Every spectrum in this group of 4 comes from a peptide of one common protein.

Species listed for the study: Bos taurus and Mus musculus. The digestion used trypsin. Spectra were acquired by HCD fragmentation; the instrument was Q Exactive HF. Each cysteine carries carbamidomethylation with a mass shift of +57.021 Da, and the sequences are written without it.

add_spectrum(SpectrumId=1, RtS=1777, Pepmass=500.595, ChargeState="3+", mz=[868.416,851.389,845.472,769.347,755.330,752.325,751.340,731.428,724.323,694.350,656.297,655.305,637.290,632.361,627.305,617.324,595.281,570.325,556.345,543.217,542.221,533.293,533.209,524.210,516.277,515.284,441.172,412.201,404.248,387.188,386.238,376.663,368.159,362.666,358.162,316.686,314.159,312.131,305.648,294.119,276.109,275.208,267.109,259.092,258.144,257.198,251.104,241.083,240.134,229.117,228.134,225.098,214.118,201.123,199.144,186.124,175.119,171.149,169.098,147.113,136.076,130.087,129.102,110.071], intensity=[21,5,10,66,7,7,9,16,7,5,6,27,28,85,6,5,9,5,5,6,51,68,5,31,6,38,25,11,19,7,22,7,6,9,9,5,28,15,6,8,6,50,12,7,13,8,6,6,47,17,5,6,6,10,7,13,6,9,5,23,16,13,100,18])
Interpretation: SSHETLNVVEEKK
Match confidence: very strong
Interpreted peaks: y1 +K (147.113), y2 +K (275.208), y3 +E (404.248), y4 +E (533.293), y5 +V (632.361), y5 2+ (316.686), y6 +V (731.428), y7 +N (845.472), b3 +SSH (312.131), b4 +E (441.172), b5 +T (542.221), b6 +L (655.305), b7 +N (769.347), b8 +V (868.416), y1-H2O (129.102), y1-NH3 (130.087), y2-H2O (257.198), y3-H2O (386.238), y4-H2O (515.284), y4-H2O 2+ (258.144), b3-H2O (294.119), b5-H2O (524.210), b6-H2O (637.290), b7-H2O (751.340), b7-NH3 (752.325), b7-NH3 2+ (376.663), b8-NH3 (851.389), a6 (627.305), int. VV-CO (171.149), int. NV-CO (186.124), int. VV (199.144), int. VE-CO (201.123), int. NV (214.118), int. SH (225.098), int. LN (228.134), int. VE (229.117), int. EE-H2O (241.083), int. EE (259.092), int. HE (267.109), int. VEE (358.162), int. HET (368.159), int. EEK (387.188), imm. H (110.071)

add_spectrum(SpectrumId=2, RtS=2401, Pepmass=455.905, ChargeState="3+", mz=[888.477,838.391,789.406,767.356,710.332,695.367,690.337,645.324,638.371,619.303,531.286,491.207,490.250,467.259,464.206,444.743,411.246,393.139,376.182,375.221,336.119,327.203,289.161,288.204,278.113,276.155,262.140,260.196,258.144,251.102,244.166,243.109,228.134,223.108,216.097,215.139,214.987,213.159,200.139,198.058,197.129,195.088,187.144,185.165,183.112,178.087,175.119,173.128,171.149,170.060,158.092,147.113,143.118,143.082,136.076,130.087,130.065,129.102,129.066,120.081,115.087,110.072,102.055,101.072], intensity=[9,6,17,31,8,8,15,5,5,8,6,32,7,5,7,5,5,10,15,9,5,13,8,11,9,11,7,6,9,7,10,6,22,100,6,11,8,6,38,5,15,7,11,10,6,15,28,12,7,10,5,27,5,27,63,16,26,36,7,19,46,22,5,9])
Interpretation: SYNLVVAKDGGDK
Match confidence: very strong
Interpreted peaks: y1 +K (147.113), y2 +D (262.140), y4 +GG (376.182), y5 +D (491.207), y6 +K (619.303), y7 +A (690.337), y8 +V (789.406), y9 +V (888.477), y9 2+ (444.743), b2 +SY (251.102), y1-H2O (129.102), y1-NH3 (130.087), a2 (223.108), int. NLV (327.203), imm. Y (136.076)

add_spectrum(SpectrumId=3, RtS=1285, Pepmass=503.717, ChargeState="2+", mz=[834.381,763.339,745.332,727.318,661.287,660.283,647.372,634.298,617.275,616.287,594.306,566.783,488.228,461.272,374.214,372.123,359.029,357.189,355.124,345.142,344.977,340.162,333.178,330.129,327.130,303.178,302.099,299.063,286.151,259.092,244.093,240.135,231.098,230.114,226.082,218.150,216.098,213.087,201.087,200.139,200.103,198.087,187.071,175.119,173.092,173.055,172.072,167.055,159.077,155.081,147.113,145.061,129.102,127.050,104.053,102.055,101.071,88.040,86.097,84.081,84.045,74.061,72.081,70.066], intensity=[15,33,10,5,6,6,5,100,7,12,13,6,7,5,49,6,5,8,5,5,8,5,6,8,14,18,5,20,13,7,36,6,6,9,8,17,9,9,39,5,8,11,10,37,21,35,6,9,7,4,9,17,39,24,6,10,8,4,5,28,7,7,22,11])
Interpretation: GDAEEMAQR
Match confidence: very strong
Interpreted peaks: y1 +R (175.119), y2 +Q (303.178), y3 +A (374.214), y5 +EM (634.298), y6 +E (763.339), y7 +A (834.381), b2 +GD (173.055), b3 +A (244.093), y2-NH3 (286.151), y3-NH3 (357.189), y4-NH3 (488.228), y5-H2O (616.287), y5-NH3 (617.275), y6-H2O (745.332), b3-H2O (226.082), b4-H2O (355.124), a2 (145.061), a3 (216.098), int. DA-CO (159.077), int. AE-CO (173.092), int. DA (187.071), int. AQ (200.103), int. AE (201.087), int. EE-CO (231.098), int. EE (259.092), int. AEE (330.129), imm. E-H2O (84.045), imm. D (88.040), imm. Q (101.071), imm. E (102.055), imm. M (104.053)

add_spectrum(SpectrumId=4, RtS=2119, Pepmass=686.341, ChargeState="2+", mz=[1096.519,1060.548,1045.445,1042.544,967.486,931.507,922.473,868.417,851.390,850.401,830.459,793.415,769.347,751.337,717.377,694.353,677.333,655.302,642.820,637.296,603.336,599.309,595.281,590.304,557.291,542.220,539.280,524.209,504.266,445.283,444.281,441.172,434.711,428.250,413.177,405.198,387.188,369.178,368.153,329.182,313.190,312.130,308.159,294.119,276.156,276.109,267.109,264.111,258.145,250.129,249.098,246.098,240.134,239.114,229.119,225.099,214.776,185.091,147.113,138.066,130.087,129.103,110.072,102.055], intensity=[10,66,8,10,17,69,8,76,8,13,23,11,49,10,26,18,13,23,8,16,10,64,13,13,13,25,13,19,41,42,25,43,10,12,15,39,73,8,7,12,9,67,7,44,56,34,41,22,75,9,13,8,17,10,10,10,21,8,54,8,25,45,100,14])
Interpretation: SSHETLNVVEEK
Match confidence: very strong
Interpreted peaks: y1 +K (147.113), y2 +E (276.156), y3 +E (405.198), y4 +V (504.266), y5 +V (603.336), y6 +N (717.377), y7 +L (830.459), y8 +T (931.507), y9 +E (1060.548), y10 2+ +H (599.309), y11 2+ +S (642.820), b3 +SSH (312.130), b4 +E (441.172), b5 +T (542.220), b6 +L (655.302), b7 +N (769.347), b8 +V (868.417), b8 2+ (434.711), b9 +V (967.486), b10 +E (1096.519), y1-H2O (129.103), y1-NH3 (130.087), y2-H2O (258.145), y3-H2O (387.188), y9-H2O (1042.544), y10-H2O 2+ (590.304), b3-H2O (294.119), b5-H2O (524.209), b6-H2O (637.296), b7-H2O (751.337), b8-H2O (850.401), b8-NH3 (851.390), a4 (413.177), p-H2O 2+ (677.333), int. SH (225.099), int. VE (229.119), int. HE-CO (239.114), int. HE-H2O (249.098), int. HE (267.109), int. TLN (329.182), int. HET (368.153), int. TLNV (428.250), imm. E (102.055), imm. H (110.072)

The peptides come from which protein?
Band 4.1-like protein 2 (Epb41l2, O70318, Mus musculus).

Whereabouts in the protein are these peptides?
SYNLVVAKDGGDK (86-98), GDAEEMAQR (126-134), SSHETLNVVEEK (665-676), SSHETLNVVEEKK (665-677).

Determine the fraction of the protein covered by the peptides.
Sequence coverage is 4% (35 of 988 residues).